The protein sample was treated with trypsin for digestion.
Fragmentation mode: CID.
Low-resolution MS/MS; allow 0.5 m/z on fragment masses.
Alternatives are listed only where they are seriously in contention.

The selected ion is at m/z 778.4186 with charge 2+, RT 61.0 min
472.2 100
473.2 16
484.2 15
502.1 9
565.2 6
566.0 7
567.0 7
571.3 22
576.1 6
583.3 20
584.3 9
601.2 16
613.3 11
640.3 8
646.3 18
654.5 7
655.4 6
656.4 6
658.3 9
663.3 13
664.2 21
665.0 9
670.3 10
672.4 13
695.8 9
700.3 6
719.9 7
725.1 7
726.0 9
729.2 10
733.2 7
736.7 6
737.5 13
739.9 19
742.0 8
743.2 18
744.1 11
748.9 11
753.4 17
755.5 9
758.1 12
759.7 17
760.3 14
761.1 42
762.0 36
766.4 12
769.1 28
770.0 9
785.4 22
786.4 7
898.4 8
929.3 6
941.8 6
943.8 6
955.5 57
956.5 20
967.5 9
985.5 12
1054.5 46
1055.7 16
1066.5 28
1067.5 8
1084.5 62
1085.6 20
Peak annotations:
ion	m/z
y4	472.2
y5	571.3
y6	670.3
y7	785.4
y8	898.4
y9	955.5
y10	1054.5
b5	502.1
b6	601.2
b7	658.3
b10	985.5
b11	1084.5
b5-18	484.2
b6-18	583.3
b7-18	640.3
b8-18	753.4
b10-18	967.5
b11-18	1066.5
y4 M+1	473.2
b6-18 M+1	584.3
y7 M+1	786.4
y9 M+1	956.5
y10 M+1	1055.7
b11-18 M+1	1067.5
b11 M+1	1085.6
Assignment: ETTGIVGLDVVPEAR [99%]
Modifications: none
Molecular formula: C67H114N18O24
Theoretical neutral mass: 1554.8253 Da
Mass error: -1.7 ppm
Backbone bonds with an ion: 7 of 14
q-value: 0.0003
Observed mass: 1554.823 Da
Residues the ladder does not order: E1-I5, P12-R15